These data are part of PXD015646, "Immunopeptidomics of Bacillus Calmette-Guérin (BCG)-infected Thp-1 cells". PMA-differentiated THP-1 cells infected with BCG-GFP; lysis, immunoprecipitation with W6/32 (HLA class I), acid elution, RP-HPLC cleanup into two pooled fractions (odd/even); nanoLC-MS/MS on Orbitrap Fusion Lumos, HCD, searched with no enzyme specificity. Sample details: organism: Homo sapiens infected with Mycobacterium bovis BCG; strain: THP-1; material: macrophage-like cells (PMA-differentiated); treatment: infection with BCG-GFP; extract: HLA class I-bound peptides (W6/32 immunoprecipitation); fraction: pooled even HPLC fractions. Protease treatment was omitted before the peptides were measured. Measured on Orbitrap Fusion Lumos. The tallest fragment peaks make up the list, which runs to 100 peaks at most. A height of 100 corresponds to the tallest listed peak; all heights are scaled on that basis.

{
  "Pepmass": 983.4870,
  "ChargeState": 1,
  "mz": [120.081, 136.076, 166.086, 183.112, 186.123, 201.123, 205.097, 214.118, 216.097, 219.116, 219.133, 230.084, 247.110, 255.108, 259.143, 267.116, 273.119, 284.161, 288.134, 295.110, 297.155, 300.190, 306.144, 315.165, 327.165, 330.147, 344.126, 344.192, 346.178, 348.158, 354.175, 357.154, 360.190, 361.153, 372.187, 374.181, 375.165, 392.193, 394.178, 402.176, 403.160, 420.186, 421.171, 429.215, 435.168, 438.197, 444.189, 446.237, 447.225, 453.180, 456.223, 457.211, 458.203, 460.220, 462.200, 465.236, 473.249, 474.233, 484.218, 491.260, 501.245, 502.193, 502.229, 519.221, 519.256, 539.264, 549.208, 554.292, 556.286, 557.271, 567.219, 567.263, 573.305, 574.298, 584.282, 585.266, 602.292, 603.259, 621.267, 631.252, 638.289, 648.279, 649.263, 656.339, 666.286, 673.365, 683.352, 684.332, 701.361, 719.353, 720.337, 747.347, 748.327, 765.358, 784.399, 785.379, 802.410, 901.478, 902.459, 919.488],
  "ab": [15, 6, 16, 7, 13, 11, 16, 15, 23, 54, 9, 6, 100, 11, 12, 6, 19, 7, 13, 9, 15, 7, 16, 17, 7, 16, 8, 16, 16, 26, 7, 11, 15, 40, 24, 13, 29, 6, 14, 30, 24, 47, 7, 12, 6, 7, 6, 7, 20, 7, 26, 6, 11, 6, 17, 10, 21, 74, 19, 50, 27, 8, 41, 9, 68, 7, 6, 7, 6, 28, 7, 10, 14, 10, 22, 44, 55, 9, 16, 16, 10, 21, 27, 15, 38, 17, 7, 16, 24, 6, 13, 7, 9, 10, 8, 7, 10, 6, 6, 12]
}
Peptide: FGTNVM[+15.9949]VTV
How sure: 99%
Modifications: oxidation on M6
Formula: C43H70N10O14S
Calculated mass: 982.4794 Da
Cleavages seen: 6 of 8
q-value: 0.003
Neutral mass: 982.480 Da
Order not fixed by the main ion series: F1-G2, T8-V9
Peak labels:
immonium F	120.081
y2-H2O	201.123
b2	205.097
y2	219.133
int(GTN-H2O)	255.108
int(GTN)	273.119
int(TNV-H2O)	297.155
y3-H2O	300.190
b3	306.144
int(TNV)	315.165
int(M[+15.9949]VT-H2O)	330.147
int(VM[+15.9949]V)	346.178
int(M[+15.9949]VT)	348.158
int(NVM[+15.9949])	361.153
int(GTNV)	372.187
a4	392.193
b4-H2O	402.176
b4-NH3	403.160
b4	420.186
y4-H2O	447.225
int(NVM[+15.9949]V)	460.220
int(TNVM[+15.9949])	462.200
y4	465.236
a5	491.260
b5-H2O	501.245
b5-NH3	502.229
b5	519.256
b6-CH4SO	602.292
b6-H2O	648.279
b6-NH3	649.263
b6	666.286
b7-CH4SO	701.361
b7-H2O	747.347
b7-NH3	748.327
b7	765.358
b8-CH4SO	802.410
precursor-CH4SO	919.488